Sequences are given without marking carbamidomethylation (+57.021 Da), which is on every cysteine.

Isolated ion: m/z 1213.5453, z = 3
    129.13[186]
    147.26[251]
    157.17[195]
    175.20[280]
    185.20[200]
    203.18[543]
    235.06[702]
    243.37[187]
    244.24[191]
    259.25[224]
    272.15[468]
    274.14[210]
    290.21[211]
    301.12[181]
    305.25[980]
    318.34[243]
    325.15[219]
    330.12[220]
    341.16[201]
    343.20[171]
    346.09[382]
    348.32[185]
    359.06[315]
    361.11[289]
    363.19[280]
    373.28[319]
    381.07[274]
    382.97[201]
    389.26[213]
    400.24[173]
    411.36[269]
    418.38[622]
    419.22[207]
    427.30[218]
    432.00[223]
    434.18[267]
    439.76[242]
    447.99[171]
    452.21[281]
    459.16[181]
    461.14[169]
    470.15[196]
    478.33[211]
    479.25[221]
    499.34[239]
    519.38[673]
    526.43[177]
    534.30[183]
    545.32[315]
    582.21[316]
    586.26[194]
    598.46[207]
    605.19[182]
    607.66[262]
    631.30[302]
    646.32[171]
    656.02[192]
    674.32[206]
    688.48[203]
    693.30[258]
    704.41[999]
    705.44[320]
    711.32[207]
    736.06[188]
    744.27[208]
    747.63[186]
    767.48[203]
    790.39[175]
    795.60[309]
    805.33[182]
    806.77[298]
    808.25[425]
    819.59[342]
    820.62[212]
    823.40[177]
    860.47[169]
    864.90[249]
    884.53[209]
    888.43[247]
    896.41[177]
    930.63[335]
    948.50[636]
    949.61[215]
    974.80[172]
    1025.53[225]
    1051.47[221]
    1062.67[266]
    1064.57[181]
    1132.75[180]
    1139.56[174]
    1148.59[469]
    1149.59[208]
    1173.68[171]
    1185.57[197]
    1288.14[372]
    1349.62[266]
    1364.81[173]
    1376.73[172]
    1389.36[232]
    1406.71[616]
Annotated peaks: y1 (147.26); y3 (305.25); y4 (418.38); y5 (519.38); y7 (704.41); y8 (819.59); y9 (948.50); y11 (1148.59); y13 (1349.62); y14 (1406.71); b2 (203.18); b3 (290.21); b8 (823.40); b10 (1064.57); y1-H2O (129.13); b3-H2O (272.15); a2 (175.20); y4 13C (419.22); y7 13C (705.44); y8 13C (820.62); y9 13C (949.61); y11 13C (1149.59)
First choice: SDSSEGFLQLPHQDSQDSSSVGSNSLEDGQTLGTK isolated at M+1
How sure: 0.30
Other possibilities: SDSSEGFLQLPHQDSQ(+0.98)DSSSVGSNSLEDGQTLGTK (prob. 0.25); SDSSEGFLQLPHQ(+0.98)DSQDSSSVGSNSLEDGQTLGTK (prob. 0.25)
Measured neutral mass: 3637.614 Da (M+1 peak)

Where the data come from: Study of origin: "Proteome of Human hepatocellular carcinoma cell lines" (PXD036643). Sample: Homo sapiens. Digestion protease: trypsin. Mass spectrometer Q Exactive HF, fragmentation HCD. The fragment scans are low resolution (about ±0.5 m/z).